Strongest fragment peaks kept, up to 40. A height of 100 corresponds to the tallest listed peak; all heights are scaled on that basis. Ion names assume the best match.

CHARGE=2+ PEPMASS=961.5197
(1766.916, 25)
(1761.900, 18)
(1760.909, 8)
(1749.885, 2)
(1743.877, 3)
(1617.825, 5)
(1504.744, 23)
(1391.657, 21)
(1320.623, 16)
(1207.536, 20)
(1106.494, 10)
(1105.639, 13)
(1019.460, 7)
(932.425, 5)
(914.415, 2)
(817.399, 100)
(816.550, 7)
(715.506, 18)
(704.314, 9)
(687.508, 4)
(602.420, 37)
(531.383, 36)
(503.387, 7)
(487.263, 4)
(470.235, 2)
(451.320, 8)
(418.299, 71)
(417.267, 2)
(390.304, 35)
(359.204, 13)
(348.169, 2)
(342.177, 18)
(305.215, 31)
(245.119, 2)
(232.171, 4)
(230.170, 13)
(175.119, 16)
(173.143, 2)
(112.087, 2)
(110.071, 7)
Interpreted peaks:
mz,ion
175.119,y1 +R
359.204,y3 +PS
487.263,y4 +Q
704.314,y6 +GC[+57.0215]
817.399,y7 +L
932.425,y8 +D
1019.460,y9 +S
1106.494,y10 +S
1207.536,y11 +T
1320.623,y12 +L
1391.657,y13 +A
1504.744,y14 +L
418.299,b1 +[+304.2071]-L
531.383,b2 +L
602.420,b3 +A
715.506,b4 +L
816.550,b5 +T
1105.639,b8 +SSD
342.177,y3-NH3
470.235,y4-NH3
914.415,y8-H2O
390.304,a1
503.387,a2
687.508,a4
112.087,imm R-NH3
305.215,cleaved tag
Best hit: [+304.2071]-LLALTSSDLGC[+57.0215]QPSR
Confidence: almost certain, 99%
Modifications: a TMTpro tag on the N-terminus and carbamidomethylation on C11
Theoretical neutral mass: 1921.0264 Da
Error: -0.8 ppm
Bonds covered: 12 of 14
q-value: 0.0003
Organism: Homo sapiens
Residues whose order the peaks leave open: G10-C11, P13-S14

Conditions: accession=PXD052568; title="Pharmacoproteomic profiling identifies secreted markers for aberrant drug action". Source species: Homo sapiens. Proteolytic enzyme: trypsin.